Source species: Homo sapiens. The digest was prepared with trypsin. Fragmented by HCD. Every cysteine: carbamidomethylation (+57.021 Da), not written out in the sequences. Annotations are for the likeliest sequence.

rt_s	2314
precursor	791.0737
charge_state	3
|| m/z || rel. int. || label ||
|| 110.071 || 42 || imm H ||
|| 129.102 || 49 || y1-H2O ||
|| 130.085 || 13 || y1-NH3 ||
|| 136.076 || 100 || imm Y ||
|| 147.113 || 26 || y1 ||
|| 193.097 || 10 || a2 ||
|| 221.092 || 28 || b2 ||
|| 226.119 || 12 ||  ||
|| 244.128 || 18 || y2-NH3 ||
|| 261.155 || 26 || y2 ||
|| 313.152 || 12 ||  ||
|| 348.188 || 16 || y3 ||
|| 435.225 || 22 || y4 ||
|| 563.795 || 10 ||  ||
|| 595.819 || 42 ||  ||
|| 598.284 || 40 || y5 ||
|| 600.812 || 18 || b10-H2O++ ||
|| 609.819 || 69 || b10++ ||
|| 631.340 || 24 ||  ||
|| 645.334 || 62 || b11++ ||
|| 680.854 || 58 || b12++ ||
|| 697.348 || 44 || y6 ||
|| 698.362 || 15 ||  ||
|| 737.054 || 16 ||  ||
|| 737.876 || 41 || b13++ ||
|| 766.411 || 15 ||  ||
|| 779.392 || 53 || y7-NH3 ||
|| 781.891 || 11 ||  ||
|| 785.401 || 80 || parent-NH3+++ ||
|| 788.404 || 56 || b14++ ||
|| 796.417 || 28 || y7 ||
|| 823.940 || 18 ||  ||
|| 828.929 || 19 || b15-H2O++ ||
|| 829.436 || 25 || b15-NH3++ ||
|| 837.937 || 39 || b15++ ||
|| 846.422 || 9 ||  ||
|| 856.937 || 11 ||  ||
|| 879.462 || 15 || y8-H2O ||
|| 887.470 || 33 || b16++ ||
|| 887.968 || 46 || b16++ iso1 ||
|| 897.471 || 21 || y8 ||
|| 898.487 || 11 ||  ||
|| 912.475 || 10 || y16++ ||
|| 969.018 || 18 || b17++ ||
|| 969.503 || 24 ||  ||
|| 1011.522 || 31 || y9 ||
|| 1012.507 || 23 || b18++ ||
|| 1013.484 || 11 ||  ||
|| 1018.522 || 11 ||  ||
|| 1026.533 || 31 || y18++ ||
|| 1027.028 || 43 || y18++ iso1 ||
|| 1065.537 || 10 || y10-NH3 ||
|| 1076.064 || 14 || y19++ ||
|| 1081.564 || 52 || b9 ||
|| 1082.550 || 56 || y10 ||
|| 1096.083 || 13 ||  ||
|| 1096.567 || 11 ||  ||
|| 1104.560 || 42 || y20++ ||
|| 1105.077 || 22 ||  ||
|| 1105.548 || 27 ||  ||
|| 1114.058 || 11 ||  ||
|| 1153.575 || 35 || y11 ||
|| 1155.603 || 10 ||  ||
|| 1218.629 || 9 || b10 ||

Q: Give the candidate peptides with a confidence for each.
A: YGVDLIRYTHAANTVVYSSNK, almost certain, 99%